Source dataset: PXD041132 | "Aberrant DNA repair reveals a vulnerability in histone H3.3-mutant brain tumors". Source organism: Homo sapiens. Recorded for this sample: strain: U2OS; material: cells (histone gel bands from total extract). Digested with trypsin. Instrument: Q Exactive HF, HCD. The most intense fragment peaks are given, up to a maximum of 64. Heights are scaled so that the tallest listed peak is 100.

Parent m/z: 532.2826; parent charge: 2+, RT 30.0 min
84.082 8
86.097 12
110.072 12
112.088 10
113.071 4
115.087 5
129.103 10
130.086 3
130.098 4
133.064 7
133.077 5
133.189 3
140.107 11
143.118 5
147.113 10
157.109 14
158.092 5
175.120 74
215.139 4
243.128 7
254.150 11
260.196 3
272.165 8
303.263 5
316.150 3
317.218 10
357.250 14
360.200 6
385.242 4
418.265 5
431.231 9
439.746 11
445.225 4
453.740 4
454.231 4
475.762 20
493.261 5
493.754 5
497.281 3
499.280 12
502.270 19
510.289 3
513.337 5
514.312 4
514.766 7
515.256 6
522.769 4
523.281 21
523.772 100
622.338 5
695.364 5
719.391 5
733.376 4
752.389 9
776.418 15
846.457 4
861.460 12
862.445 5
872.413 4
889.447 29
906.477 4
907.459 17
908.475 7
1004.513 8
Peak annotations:
| m/z | ion |
|---|---|
| 175.12 | y1 |
| 622.34 | y6 |
| 719.39 | y7 |
| 360.20 | y7(2+) |
| 776.42 | y8 |
| 907.46 | y9 |
| 454.23 | y9(2+) |
| 695.36 | b7 |
| 752.39 | b8 |
| 889.45 | b9 |
| 445.23 | b9(2+) |
| 157.11 | y1-H2O |
| 158.09 | y1-NH3 |
| 872.41 | b9-NH3 |
| 523.28 | precursor-H2O(2+) |
| 523.77 | precursor-NH3(2+) |
| 254.15 | int. PVG |
| 110.07 | imm. H |
| 112.09 | imm. R-NH3 |
Putative IDs: {"RMGPPVGGHR": "very high"}
Error: +0.1 ppm | Explained intensity: 53% | Bonds covered: 7 of 9 | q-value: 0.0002 | From protein: Heterogeneous nuclear ribonucleoprotein L (HNRNPL, P14866) | Location: 344-353 | Observed mass: 1062.551 Da